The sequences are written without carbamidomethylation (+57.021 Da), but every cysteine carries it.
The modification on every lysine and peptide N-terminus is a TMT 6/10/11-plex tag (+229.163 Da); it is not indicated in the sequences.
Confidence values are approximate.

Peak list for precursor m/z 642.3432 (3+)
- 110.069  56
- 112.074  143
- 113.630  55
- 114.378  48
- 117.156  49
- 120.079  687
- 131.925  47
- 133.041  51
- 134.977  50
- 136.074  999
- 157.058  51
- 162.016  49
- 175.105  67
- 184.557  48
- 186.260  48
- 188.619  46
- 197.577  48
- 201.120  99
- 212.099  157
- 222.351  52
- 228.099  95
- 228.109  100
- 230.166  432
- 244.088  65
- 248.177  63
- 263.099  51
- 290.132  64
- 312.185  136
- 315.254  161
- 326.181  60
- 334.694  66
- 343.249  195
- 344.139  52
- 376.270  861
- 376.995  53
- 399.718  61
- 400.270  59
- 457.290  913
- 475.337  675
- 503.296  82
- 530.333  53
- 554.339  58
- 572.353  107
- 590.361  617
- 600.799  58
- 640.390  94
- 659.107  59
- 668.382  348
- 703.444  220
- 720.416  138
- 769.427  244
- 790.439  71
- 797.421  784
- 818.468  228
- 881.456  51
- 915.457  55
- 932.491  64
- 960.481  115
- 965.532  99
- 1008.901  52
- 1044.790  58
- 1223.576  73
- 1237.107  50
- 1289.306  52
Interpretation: INPNEYFDLDVK (prob. 0.99)
PTMs: only the fixed ones
Share of listed intensity explained: 76%
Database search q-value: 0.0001
Protein match: Protocadherin alpha 5 (Pcdha5, Q91Y15)
Precursor neutral mass: 1924.008 Da
Peaks accounted for:
mz,ion
376.270,y1
475.337,y2
590.361,y3
703.444,y4
818.468,y5
965.532,y6
343.249,b1
457.290,b2
554.339,b3
668.382,b4
797.421,b5
960.481,b6
572.353,y3-H2O
315.254,a1
640.390,a4
769.427,a5
932.491,a6
212.099,int(NP)
244.088,int(NE)
263.099,int(FD)
344.139,int(DLD)
120.079,imm(F)
136.074,imm(Y)
230.166,cleaved tag

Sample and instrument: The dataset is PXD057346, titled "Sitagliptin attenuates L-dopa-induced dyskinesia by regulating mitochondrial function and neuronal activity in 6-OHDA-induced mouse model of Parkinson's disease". Material from Mus musculus was analysed. Recorded for this sample: run type: fraction series; material: striatum; mixed conditions: vehicle + L-dopa and sitagliptin + L-dopa; fraction: fraction 01. The proteins were cleaved with trypsin. Run on Orbitrap Exploris 240, fragmented with HCD.